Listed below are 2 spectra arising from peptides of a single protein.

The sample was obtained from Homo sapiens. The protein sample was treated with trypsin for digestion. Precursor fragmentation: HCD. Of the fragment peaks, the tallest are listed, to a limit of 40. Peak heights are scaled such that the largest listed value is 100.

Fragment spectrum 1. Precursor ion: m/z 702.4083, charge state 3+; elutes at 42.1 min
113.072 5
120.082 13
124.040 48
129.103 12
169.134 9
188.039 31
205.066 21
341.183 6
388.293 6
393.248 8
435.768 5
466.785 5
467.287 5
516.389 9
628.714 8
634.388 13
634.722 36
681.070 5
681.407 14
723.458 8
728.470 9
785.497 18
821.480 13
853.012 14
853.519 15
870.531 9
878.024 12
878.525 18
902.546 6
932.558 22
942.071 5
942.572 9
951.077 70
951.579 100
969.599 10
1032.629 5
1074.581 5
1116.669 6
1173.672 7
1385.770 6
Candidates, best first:
  GM[+15.9949]PVTARVVFVFGPDKKLK | 99%
Fragment annotation:
113.072 5 ?
120.082 13 imm. F
124.040 48 ?
129.103 12 y1-H2O
169.134 9 ?
188.039 31 ?
205.066 21 b2
341.183 6 int. PDK
388.293 6 y3
393.248 8 y7^2+
435.768 5 ?
466.785 5 y8^2+
467.287 5 y8^2+ isotope
516.389 9 y4
628.714 8 ?
634.388 13 y17^3+
634.722 36 ?
681.070 5 p-CH4SO^3+
681.407 14 ?
723.458 8 ?
728.470 9 y6
785.497 18 y7
821.480 13 ?
853.012 14 y15^2+
853.519 15 y15^2+ isotope
870.531 9 ?
878.024 12 ?
878.525 18 ?
902.546 6 y16^2+
932.558 22 y8
942.071 5 y17-H2O^2+
942.572 9 y17-NH3^2+
951.077 70 y17^2+
951.579 100 y17^2+ isotope
969.599 10 ?
1032.629 5 ?
1074.581 5 b10
1116.669 6 ?
1173.672 7 ?
1385.770 6 ?

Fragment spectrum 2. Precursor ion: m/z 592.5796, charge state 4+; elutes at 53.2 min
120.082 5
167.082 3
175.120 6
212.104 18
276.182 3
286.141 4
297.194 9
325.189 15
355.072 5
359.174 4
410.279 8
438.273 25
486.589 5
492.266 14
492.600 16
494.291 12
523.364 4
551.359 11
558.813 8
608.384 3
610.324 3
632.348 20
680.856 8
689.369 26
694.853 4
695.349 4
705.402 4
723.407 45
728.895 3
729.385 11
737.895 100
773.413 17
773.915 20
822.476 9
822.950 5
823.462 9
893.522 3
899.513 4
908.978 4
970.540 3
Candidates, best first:
  PGGLLLGDVAPNFEANTTVGRIR | 99%
Fragment annotation:
120.082 5 imm. F
167.082 3 ?
175.120 6 y1
212.104 18 b3
276.182 3 ?
286.141 4 int. LGD
297.194 9 a4
325.189 15 b4
355.072 5 ?
359.174 4 int. PNF
410.279 8 a5
438.273 25 b5
486.589 5 ?
492.266 14 y13^3+
492.600 16 y13^3+ isotope
494.291 12 y9^2+
523.364 4 a6
551.359 11 b6
558.813 8 y10^2+
608.384 3 b7
610.324 3 ?
632.348 20 y11^2+
680.856 8 y12-NH3^2+
689.369 26 y12^2+
694.853 4 ?
695.349 4 ?
705.402 4 b8-H2O
723.407 45 b8
728.895 3 y13-H2O^2+
729.385 11 y13-NH3^2+
737.895 100 y13^2+
773.413 17 y14^2+
773.915 20 y14^2+ isotope
822.476 9 b9
822.950 5 y15^2+
823.462 9 ?
893.522 3 b10
899.513 4 y8-NH3
908.978 4 y17^2+
970.540 3 y9-NH3

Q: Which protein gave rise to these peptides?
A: Peroxiredoxin-6 (PRDX6, P30041).

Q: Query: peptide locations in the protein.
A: PGGLLLGDVAPNFEANTTVGRIR (2-24), GMPVTARVVFVFGPDKKLK (126-144).

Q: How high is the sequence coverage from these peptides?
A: Covered residues: 42/224 (19%).